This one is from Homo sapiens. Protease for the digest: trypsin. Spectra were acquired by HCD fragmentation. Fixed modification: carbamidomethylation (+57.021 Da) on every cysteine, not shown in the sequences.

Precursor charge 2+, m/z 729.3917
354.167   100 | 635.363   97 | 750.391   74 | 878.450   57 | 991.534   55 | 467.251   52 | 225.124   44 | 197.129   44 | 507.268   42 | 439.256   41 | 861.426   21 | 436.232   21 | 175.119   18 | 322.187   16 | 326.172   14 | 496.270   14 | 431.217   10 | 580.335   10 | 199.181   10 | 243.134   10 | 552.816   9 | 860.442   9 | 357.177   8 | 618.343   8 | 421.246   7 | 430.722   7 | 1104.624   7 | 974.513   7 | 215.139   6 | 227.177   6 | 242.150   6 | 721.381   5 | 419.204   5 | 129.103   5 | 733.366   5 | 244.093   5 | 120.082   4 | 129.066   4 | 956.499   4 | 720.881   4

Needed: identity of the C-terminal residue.
R = arginine.

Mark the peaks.
175.12 y1, 322.19 y2, 436.23 y3, 507.27 y4, 635.36 y5, 750.39 y6, 878.45 y7, 991.53 y8, 496.27 y8^2, 1104.62 y9, 552.82 y9^2, 225.12 b2, 354.17 b3, 467.25 b4, 580.34 b5, 419.20 y3-NH3, 618.34 y5-NH3, 733.37 y6-NH3, 860.44 y7-H2O, 861.43 y7-NH3, 430.72 y7-H2O^2, 431.22 y7-NH3^2, 974.51 y8-NH3, 197.13 a2, 326.17 a3, 439.26 a4, 720.88 precursor-NH3^2, 199.18 int IL-CO, 215.14 int LE-CO, 227.18 int IL, 242.15 int LQ, 243.13 int LE, 244.09 int QD, 357.18 int LQD, 120.08 imm(F), 721.38 precursor-NH3^2 13C

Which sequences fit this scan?
(pyro)-QLEILQDKANFR (prob. 99%)

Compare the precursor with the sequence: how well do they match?
By calculation the m/z is 729.3910, which means an error of +1.0 ppm.

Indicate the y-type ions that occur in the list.
y1, y2, y3, y4, y5, y6, y7, y8 and y9.